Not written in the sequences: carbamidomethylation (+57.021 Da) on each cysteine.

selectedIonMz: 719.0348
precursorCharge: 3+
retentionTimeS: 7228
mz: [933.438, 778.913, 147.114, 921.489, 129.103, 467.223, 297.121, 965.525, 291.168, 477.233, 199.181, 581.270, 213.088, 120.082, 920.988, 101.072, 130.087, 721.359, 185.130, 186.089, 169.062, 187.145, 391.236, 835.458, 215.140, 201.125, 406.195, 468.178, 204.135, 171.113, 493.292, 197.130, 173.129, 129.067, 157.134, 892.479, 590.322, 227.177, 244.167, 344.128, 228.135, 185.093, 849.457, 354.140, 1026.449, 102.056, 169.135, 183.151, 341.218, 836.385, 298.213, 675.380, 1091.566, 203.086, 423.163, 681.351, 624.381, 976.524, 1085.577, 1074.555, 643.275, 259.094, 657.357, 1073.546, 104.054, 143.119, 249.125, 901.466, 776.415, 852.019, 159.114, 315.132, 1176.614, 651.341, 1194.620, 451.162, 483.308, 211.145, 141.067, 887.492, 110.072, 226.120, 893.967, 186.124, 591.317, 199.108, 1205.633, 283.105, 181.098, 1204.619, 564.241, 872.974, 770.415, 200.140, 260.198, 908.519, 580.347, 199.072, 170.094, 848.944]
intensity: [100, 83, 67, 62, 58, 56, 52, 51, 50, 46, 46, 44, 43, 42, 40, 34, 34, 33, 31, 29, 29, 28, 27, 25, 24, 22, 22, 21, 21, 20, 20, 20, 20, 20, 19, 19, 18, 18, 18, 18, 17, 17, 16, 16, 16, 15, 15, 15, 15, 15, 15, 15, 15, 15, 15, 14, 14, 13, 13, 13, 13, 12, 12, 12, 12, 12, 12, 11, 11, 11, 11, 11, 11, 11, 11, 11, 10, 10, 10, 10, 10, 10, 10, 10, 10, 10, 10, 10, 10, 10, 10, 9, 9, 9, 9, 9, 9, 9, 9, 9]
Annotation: imm. Q = 101.07, a1 = 102.06, imm. M = 104.05, y1-H2O = 129.10, y1-NH3 = 130.09, y1 = 147.11, int(IA-CO) = 157.13, b2-H2O = 169.06, int(PV-CO) = 169.14, int(LP-CO) = 183.15, int(PD-CO) = 185.09, int(IA) = 185.13, int(GQ) = 186.09, y2-H2O = 186.12, int(TI-CO) = 187.15, int(PV) = 197.13, int(NL-CO) = 200.14, y2 = 204.14, int(LP) = 211.15, int(PD) = 213.09, int(TI) = 215.14, int(NL) = 228.14, y3 = 291.17, b3-H2O = 297.12, b3 = 315.13, int(PDM) = 344.13, b4-H2O = 354.14, y4 = 406.20, y9++ = 467.22, y5 = 477.23, b6-H2O = 581.27, y6 = 590.32, int(PDMIAD) = 643.28, y7 = 721.36, y15++ = 778.91, y16++ = 835.46, y8 = 836.39, y17++ = 892.48, y18++ = 920.99, y18++ 13C = 921.49, y9 = 933.44, b11-H2O = 1091.57, b12-NH3 = 1205.63
Candidate: EGQGNLPVRGTIPDMIADSGK
Confidence: near certain, 99%
Modifications: none | Elemental formula: C90H151N27O32S | Precursor mass error: +4.0 ppm | Cleavages seen: 13 of 20 | Species: Homo sapiens | Observed mass: 2154.083 Da

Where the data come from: Sample source (organism): Homo sapiens. Recorded for this sample: method: Q Exactive, LC-MS/MS. Protease used: trypsin. Fragment ions were generated by HCD.